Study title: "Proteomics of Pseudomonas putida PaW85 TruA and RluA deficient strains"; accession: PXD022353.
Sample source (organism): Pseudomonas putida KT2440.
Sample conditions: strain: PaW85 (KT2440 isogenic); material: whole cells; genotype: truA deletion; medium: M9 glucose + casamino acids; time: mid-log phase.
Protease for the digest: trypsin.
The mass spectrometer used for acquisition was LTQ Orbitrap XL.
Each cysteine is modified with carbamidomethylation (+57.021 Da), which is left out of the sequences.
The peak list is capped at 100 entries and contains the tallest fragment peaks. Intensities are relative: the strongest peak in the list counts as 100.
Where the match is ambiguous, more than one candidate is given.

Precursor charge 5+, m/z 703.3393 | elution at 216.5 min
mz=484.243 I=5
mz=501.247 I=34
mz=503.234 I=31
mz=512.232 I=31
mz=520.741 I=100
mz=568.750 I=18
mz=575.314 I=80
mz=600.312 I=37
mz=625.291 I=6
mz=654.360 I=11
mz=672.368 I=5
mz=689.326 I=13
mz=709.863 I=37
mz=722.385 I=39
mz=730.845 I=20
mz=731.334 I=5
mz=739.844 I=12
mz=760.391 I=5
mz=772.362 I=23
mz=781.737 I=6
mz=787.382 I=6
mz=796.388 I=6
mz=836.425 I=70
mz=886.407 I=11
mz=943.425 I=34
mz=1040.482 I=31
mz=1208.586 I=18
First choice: ATDHIAGMHAMIQTLIDKGYAYAPGNGDVYYR
Confidence: 90%
Runners-up: none close
Intensity explained: 60%
Bond coverage: 12 of 31
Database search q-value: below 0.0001
Organism: Pseudomonas putida
Order not shown by the fragments: A1-A10, I16-A23, G27-D28, Y30-R32
Marked peaks: 501.247 is y3, 503.234 is b10^2, 512.232 is y9-NH3^2, 520.741 is y9^2, 568.750 is b11^2, 600.312 is y4, 625.291 is b12^2, 689.326 is b13^2, 730.845 is b14-H2O^2, 731.334 is b14-NH3^2, 739.844 is b14^2, 772.362 is y6, 787.382 is b15-H2O^2, 796.388 is b15^2, 886.407 is y7, 943.425 is y8, 1040.482 is y9